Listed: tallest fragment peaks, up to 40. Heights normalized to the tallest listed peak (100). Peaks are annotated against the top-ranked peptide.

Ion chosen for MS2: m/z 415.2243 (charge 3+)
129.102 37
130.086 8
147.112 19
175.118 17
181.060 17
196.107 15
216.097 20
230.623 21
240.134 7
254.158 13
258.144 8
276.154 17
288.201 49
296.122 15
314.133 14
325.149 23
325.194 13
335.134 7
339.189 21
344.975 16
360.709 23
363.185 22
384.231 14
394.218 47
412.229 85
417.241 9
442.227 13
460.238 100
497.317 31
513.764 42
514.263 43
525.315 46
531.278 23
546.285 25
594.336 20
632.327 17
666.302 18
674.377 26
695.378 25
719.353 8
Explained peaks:
147.112,y1
276.154,y2
363.185,y3
460.238,y4
230.623,y4 2+
531.278,y5
632.327,y6
719.353,y7
254.158,b2
325.194,b3
412.229,b4
525.315,b5
129.102,y1-H2O
130.086,y1-NH3
258.144,y2-H2O
442.227,y4-H2O
394.218,b4-H2O
594.336,b6-H2O
695.378,b7-H2O
384.231,a4
497.317,a5
296.122,internal-PSE-H2O
314.133,internal-PSE
Peptide candidates:
  RPASLSTAPSEK (confidence 0.99)
Formula: C52H90N16O19
Calculated monoisotopic mass: 1242.6568 Da
Mass error: -4.6 ppm
Intensity explained: 62%
Cleavages seen: 10 of 11
Source protein: Centrosomal protein of 131 kDa (CEP131, Q9UPN4)
Organism: Homo sapiens
Neutral mass: 1242.651 Da
Stretches of unproven order: R1-P2

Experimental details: Organism: Homo sapiens. The peptides come from proteins digested with trypsin. Spectra were acquired by HCD fragmentation.